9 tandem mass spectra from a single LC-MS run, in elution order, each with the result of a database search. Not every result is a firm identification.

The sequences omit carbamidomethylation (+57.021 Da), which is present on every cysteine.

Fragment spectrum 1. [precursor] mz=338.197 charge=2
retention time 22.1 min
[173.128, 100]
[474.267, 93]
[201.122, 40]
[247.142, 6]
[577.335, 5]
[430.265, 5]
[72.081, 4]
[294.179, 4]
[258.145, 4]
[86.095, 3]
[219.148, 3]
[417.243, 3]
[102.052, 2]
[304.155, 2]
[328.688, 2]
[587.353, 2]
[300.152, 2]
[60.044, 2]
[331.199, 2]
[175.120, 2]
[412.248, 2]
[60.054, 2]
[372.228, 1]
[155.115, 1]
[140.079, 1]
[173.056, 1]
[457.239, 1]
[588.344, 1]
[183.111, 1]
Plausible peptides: none found

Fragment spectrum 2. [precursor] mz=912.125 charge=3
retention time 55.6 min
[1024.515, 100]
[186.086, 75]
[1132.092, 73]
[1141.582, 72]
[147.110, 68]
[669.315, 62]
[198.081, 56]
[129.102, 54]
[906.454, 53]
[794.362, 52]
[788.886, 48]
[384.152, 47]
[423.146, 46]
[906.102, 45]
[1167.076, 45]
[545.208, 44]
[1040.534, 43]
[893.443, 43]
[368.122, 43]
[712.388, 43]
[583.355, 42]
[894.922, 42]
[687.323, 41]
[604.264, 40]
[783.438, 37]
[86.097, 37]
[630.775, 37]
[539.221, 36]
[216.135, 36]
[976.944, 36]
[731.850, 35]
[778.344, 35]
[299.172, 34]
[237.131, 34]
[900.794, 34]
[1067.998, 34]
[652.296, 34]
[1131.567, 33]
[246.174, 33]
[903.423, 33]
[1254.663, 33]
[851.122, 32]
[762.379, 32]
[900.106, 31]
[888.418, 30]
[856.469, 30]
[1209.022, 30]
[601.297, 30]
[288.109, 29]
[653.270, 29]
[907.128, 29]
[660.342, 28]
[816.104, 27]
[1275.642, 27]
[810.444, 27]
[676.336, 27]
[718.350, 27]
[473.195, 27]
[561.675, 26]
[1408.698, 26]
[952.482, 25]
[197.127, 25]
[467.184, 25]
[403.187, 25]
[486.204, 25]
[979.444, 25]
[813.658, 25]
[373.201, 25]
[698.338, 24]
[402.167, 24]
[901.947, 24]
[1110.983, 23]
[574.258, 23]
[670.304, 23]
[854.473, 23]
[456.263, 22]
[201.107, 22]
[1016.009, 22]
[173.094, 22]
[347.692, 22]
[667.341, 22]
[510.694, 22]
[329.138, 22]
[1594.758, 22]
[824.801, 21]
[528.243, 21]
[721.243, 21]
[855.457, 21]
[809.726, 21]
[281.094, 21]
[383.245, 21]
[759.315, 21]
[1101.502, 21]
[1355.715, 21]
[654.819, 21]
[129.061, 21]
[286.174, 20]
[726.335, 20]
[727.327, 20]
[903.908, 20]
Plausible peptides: {"ANSEATLGTYKGDATLTEGAAESLHVK": 0.75, "other": 0.25}
Interpreted peaks: imm L/I (86.097); y(1)-H2O (129.102); y(1) (147.110); b(2) (186.086); ATL internal (286.174); y(6)-H2O++ (347.692); y(3) (383.245); b(4)-H2O (384.152); b(4) (402.167); b(5) (473.195); b(6) (574.258); y(5) (583.355); b(13)++ (654.819); b(7)-H2O (669.315); b(7)-NH3 (670.304); b(7) (687.323); y(6) (712.388); b(8)-H2O (726.335); b(8)-NH3 (727.327); b(15)-H2O++ (731.850); y(15)-H2O++ (762.379); y(7) (783.438); b(16)-NH3++ (788.886); y(8) (854.473); b(18)-H2O++ (903.423); b(18)-NH3++ (903.908); p-H2O+++ (906.102); p-NH3+++ (906.454); y(20)-NH3++ (1016.009); y(20)++ (1024.515); y(10) (1040.534); b(22)-NH3++ (1067.998); y(22)++ (1131.567); y(11) (1141.582); y(12) (1254.663); y(13) (1355.715)

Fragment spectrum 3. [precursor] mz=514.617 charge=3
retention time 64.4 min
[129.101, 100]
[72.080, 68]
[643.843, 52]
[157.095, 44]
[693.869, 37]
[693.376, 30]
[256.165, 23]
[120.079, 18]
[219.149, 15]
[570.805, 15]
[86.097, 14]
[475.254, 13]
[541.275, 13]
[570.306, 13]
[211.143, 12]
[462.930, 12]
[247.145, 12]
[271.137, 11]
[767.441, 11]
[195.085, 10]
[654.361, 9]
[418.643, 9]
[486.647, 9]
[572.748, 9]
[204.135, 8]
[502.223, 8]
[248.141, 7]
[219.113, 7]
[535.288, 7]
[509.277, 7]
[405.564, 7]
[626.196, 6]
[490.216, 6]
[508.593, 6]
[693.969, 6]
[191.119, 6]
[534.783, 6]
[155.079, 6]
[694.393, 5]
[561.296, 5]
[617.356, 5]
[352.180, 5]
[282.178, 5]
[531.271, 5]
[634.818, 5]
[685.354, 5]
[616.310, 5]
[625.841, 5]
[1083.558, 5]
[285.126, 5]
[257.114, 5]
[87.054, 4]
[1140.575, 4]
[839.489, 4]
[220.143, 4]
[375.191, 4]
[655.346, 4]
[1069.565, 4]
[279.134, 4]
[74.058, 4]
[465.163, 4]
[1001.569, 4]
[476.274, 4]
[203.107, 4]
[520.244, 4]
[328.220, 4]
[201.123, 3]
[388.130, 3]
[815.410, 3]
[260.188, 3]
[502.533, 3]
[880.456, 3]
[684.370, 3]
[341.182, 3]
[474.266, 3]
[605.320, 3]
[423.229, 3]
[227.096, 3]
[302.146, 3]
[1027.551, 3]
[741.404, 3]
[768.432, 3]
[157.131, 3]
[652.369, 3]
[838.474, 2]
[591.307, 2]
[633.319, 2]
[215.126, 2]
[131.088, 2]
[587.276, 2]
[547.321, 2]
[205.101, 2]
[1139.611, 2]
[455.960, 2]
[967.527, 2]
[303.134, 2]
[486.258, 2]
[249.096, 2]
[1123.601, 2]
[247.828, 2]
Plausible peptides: {"GVVFASE(me)ALLAEHGK": 0.85, "other": 0.15}
Intensity explained: 58%; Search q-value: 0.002
Interpreted peaks: imm V (72.080); imm L/I (86.097); imm F (120.079); a(2) (129.101); b(2) (157.095); FA-CO internal (191.119); y(2) (204.135); FA internal (219.113); VF-CO internal (219.149); VF internal (247.145); b(3) (256.165); y(5)++ (271.137); b(5) (474.266); y(10)++ (534.783); y(10)++ iso1 (535.288); y(5) (541.275); b(6) (561.296); y(11)++ (570.306); y(11)++ iso1 (570.805); y(12)++ (643.843); y(6) (654.361); y(13)-H2O++ (684.370); y(13)++ (693.376); y(7) (767.441); y(8) (838.474); b(10) (1001.569); y(11) (1139.611)

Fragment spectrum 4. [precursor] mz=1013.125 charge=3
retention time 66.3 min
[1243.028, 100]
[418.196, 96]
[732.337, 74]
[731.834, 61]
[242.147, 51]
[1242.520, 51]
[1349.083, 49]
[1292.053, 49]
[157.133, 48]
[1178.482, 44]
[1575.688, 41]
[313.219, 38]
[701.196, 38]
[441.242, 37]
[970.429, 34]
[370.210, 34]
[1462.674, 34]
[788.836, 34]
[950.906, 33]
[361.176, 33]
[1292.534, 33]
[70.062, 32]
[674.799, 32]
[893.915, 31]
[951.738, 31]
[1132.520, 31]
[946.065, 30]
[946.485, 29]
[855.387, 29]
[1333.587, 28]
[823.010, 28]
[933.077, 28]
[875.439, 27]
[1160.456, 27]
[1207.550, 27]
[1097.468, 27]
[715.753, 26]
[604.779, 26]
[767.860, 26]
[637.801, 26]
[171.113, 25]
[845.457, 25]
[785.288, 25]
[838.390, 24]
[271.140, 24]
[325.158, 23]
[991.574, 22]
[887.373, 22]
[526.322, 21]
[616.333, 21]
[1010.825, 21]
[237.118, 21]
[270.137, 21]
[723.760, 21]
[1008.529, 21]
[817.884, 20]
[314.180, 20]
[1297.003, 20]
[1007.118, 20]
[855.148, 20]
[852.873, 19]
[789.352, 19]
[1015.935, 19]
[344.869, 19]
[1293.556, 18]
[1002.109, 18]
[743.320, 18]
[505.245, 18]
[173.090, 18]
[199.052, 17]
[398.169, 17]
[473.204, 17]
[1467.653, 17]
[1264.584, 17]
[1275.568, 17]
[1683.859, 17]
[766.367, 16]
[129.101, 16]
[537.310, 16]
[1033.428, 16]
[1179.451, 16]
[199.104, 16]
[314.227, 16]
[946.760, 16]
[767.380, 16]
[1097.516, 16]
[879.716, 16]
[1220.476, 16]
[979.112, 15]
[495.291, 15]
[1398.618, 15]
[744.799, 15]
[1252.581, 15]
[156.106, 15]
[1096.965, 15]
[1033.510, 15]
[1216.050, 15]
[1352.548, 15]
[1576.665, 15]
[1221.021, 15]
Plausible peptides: {"LAGVNVQYYEDETAPTGTCAVCVVGGER, carrying a sodium ion in place of a proton (+21.982 Da) at an undetermined site": 0.90}
Interpreted peaks: imm P (70.062); a(2) (157.133); b(3) (242.147); GVN internal (271.140); y(3) (361.176); GVNV internal (370.210); VNVQ internal (441.242); b(6)-NH3 (537.310); y(6) (616.333); y(13)-NH3++ (674.799); y(14)++ (731.834); y(14)++ iso1 (732.337); y(16)++ (817.884); b(8) (845.457); y(8) (875.439); y(9) (946.485); y(18)++ (950.906); p-H2O+++ (1007.118); b(9) (1008.529); y(20)++ (1096.965); y(20)++ iso1 (1097.468); y(21)++ (1178.482); y(11) (1207.550); y(22)++ (1242.520); y(22)++ iso1 (1243.028); b(11) (1252.581); y(12) (1264.584); y(23)++ (1292.053); y(24)++ (1349.083); y(25)++ (1398.618); y(14) (1462.674); b(14) (1575.688)

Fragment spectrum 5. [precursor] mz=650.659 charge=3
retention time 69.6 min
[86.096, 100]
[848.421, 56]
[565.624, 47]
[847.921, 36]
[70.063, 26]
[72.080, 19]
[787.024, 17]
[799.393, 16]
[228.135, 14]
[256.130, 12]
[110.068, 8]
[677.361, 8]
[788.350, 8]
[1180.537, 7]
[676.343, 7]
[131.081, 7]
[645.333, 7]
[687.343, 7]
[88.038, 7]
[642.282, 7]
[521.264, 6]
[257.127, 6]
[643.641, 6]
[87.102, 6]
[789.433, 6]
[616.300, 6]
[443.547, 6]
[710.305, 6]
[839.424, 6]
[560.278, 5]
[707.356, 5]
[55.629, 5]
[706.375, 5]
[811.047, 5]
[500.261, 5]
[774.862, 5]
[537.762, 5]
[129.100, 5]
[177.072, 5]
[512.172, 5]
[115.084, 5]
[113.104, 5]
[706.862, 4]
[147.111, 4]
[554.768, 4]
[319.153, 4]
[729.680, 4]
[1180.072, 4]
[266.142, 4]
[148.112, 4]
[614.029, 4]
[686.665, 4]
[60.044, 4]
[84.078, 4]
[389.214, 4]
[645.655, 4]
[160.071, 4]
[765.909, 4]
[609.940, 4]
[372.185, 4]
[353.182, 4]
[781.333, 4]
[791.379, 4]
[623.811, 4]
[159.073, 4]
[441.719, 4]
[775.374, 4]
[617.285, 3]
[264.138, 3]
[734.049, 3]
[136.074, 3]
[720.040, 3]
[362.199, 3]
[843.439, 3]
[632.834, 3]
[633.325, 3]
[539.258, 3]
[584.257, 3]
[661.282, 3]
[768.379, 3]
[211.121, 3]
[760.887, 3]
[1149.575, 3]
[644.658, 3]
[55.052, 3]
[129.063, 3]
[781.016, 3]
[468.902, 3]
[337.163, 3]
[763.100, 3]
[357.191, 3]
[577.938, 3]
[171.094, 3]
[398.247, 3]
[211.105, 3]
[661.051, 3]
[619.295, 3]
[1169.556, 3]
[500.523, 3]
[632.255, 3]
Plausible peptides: {"(fo)-NLPWFRPENLEHNQK": 0.85, "other": 0.15}
Intensity explained: 42%; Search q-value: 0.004
Interpreted peaks: imm P (70.063); imm L/I (86.096); y(1) (147.111); a(2) (228.135); b(2) (256.130); y(5)-H2O++ (319.153); b(3) (353.182); y(3)-NH3 (372.185); y(3) (389.214); y(7)++ (441.719); b(4) (539.258); y(9)++ (554.768); y(10)-H2O++ (623.811); y(10)++ (632.834); p-H2O+++ (644.658); y(12)++ (799.393); y(13)-NH3++ (839.424); y(13)++ (847.921); y(13)++ iso1 (848.421)

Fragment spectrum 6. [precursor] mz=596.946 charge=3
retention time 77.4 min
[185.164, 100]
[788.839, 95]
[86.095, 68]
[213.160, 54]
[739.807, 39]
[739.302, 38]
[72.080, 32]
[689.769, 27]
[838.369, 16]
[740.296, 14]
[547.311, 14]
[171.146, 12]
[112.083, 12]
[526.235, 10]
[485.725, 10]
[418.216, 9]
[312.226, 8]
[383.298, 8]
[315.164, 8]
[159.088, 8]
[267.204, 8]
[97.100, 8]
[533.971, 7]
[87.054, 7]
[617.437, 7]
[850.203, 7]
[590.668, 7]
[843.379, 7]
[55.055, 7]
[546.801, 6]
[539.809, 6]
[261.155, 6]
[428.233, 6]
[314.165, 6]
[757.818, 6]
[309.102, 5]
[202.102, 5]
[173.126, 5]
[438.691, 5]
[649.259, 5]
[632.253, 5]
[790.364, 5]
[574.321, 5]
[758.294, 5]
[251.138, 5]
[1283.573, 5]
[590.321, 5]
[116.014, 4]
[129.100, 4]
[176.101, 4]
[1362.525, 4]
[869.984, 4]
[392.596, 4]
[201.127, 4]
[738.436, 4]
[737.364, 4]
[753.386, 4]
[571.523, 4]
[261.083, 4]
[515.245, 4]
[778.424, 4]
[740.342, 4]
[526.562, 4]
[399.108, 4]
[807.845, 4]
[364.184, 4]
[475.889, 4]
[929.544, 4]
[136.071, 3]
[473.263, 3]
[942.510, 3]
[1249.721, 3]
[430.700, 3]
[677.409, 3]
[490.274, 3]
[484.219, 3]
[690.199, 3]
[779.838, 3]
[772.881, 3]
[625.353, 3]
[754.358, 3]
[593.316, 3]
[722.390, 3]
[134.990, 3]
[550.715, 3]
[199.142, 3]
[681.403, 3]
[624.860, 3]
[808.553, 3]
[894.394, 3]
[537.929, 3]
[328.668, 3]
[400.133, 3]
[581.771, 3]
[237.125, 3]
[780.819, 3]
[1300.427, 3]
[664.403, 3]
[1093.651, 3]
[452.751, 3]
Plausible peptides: no peptide assigned

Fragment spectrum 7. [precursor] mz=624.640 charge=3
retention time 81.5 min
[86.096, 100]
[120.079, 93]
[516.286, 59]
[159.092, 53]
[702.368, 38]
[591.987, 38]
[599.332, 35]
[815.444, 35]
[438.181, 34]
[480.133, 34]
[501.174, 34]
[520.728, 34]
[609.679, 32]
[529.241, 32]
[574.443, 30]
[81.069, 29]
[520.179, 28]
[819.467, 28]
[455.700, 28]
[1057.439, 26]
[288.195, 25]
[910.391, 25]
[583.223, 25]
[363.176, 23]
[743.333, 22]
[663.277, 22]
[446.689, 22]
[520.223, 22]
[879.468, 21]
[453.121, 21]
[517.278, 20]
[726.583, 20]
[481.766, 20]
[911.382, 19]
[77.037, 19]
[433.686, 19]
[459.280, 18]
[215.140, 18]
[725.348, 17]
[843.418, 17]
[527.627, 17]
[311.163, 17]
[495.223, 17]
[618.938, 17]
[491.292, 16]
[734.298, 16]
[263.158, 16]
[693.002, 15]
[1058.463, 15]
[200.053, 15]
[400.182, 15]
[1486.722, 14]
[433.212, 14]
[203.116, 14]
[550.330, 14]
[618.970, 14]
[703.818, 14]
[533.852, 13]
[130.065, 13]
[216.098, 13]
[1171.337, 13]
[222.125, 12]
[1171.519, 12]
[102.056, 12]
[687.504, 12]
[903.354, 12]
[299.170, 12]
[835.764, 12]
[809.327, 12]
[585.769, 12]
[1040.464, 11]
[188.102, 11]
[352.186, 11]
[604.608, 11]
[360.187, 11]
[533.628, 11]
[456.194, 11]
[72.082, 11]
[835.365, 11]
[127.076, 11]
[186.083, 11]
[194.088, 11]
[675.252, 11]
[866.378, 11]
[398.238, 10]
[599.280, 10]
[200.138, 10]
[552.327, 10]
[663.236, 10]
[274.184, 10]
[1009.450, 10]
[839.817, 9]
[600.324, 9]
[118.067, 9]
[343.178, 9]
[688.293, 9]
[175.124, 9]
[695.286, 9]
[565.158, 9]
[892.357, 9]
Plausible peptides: unknown

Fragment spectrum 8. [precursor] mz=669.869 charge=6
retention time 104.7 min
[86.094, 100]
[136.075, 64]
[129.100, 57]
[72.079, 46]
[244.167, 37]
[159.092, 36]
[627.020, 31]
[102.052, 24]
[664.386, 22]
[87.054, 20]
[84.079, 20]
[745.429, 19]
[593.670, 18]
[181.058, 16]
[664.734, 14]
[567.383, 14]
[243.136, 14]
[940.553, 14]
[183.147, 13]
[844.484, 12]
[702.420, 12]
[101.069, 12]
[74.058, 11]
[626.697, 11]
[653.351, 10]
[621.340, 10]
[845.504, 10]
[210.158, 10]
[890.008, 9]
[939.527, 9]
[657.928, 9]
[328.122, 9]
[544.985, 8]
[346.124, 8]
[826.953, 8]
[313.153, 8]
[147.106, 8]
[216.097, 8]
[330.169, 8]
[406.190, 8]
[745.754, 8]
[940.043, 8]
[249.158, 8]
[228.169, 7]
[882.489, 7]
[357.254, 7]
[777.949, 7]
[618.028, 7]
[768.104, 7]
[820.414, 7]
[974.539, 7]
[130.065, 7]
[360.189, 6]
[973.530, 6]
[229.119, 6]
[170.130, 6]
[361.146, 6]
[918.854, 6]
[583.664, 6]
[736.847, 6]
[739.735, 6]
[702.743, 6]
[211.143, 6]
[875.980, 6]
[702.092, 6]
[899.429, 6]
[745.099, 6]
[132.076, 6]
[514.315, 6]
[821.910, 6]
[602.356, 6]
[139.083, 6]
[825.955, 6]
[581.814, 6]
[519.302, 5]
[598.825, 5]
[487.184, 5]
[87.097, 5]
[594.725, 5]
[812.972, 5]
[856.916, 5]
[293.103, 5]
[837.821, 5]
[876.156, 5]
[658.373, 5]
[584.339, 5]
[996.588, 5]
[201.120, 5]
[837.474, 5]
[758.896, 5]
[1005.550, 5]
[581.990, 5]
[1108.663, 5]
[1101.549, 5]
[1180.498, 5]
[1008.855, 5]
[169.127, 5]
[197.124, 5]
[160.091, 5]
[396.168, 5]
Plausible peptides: {"KVPVLVHHDKPLAESQVILEYIDETWENYPILPK as its M+1 isotope": 0.40, "KVPVLVHHN(deam)KPLAESQVILEYIDETWENYPILPK as its M+1 isotope": 0.15, "KVPVLVHHNKPLAESQVILEYIDETWENYPILPK as its M+2 isotope": 0.05, "other": 0.40}
Interpreted peaks (best match): imm V (72.079); imm K-NH3 (84.079); imm L/I (86.094); imm N (87.054); imm L/I iso1 (87.097); imm Y (136.075); imm W (159.092); b(2)-H2O (210.158); b(2)-NH3 (211.143); b(2) (228.169); y(2) (244.167); DET internal (346.124); y(3) (357.254); y(5) (567.383); b(16)+++ (593.670); b(17)+++ (626.697); b(18)+++ (664.386); b(19)+++ (702.092); b(19)+++ iso1 (702.420); b(20)+++ (745.099); b(20)+++ iso1 (745.429); b(15)++ (825.955); y(7) (844.484); b(16)++ (890.008); b(17)++ (939.527); y(8) (973.530); y(8) iso1 (974.539)

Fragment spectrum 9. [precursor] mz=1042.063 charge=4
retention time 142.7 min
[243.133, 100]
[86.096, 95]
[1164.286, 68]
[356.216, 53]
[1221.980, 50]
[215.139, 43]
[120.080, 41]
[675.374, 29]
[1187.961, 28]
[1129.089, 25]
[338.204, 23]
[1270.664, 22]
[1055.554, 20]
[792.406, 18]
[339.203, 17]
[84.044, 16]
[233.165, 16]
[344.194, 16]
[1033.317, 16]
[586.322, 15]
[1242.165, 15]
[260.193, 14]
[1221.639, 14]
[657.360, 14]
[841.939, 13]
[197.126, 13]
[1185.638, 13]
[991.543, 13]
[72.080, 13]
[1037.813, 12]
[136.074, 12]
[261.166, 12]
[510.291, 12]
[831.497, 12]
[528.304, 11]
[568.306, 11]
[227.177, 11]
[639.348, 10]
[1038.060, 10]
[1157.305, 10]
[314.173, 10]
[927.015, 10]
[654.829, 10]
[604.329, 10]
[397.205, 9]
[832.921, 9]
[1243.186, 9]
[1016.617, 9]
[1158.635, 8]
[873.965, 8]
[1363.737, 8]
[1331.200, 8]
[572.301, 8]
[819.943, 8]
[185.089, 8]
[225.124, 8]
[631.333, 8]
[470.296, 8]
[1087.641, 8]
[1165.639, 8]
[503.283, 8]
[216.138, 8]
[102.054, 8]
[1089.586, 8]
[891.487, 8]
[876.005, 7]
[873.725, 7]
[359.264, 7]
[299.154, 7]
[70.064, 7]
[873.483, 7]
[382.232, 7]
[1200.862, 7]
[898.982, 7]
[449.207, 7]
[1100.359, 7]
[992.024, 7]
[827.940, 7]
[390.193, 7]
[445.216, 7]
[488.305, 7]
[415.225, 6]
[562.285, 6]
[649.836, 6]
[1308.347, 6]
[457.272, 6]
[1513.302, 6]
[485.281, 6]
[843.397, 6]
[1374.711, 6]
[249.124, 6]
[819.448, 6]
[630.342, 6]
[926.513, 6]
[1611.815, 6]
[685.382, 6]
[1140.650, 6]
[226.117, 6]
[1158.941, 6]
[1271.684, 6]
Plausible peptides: unknown

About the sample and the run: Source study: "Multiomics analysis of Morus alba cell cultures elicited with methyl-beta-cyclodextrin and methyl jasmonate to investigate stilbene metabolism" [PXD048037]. Derived from Morus alba. Sample conditions: material: suspension culture cells; extract: total protein, phenol extraction, tryptic digest; time: 72 h. Proteolysis: trypsin. Instrument = 6550 iFunnel Q-TOF LC/MS; fragmentation = CID.